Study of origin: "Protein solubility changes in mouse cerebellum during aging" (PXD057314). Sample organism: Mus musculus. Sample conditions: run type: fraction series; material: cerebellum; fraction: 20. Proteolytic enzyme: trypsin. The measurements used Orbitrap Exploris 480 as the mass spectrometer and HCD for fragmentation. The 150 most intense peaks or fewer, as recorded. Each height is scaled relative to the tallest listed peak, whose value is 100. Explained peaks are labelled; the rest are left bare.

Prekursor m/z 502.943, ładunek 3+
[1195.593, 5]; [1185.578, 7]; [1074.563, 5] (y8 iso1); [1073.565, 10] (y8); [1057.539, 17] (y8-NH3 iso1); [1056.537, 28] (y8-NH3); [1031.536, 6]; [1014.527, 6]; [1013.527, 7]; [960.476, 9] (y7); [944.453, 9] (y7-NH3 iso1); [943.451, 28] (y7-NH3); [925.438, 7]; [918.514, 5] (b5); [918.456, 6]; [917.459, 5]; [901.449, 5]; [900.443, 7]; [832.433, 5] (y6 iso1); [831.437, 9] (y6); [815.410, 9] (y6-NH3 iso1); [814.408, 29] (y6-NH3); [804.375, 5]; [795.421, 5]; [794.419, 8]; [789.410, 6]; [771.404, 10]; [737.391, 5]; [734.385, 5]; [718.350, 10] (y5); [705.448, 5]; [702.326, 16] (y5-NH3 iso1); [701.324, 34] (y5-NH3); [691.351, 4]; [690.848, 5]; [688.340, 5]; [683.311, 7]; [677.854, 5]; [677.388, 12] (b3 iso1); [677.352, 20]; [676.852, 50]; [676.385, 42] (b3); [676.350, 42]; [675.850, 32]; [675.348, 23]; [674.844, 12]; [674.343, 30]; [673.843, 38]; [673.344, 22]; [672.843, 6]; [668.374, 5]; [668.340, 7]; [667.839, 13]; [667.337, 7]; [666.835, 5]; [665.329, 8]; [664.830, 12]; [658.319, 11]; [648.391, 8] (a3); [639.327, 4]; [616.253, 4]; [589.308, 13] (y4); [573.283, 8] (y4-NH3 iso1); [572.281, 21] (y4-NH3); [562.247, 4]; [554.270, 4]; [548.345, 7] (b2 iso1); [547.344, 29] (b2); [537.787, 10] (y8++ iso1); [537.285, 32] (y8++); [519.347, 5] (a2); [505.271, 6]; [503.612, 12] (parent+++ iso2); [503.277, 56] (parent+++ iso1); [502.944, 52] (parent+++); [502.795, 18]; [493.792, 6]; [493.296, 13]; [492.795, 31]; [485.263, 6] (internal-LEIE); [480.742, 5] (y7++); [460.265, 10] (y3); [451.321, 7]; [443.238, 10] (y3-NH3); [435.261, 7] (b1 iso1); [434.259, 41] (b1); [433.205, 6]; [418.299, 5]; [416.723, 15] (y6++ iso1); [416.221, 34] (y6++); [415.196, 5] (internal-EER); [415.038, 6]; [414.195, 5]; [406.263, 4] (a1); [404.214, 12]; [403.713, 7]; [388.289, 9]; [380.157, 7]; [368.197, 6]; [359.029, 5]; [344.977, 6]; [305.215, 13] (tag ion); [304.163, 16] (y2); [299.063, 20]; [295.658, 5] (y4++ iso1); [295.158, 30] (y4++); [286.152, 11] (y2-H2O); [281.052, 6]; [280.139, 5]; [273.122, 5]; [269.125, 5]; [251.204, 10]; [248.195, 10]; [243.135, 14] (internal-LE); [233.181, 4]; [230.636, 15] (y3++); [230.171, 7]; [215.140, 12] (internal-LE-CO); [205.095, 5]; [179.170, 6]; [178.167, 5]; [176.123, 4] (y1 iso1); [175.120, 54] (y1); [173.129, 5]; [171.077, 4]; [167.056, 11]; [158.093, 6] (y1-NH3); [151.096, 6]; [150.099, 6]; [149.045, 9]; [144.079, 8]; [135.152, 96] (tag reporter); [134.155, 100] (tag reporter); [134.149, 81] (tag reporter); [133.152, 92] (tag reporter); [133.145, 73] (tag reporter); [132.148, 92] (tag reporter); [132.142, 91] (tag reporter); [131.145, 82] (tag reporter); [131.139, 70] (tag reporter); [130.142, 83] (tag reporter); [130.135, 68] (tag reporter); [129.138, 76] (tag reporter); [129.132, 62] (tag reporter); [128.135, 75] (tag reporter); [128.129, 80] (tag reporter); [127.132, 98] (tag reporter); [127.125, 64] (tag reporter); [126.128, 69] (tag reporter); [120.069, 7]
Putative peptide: (tmtpro)-ELEIEERER
Confidence: 0.99
Elemental formula: C57[13C]7H108N16[15N]2O23; Calculated monoisotopic mass: 1505.8010 Da; Cleavages seen: 8 of 8; Source protein: Eukaryotic translation initiation factor 3 subunit A (Eif3a, P23116); Residues: 862-870; Precursor neutral mass: 1505.807 Da; Stretches of unproven order: none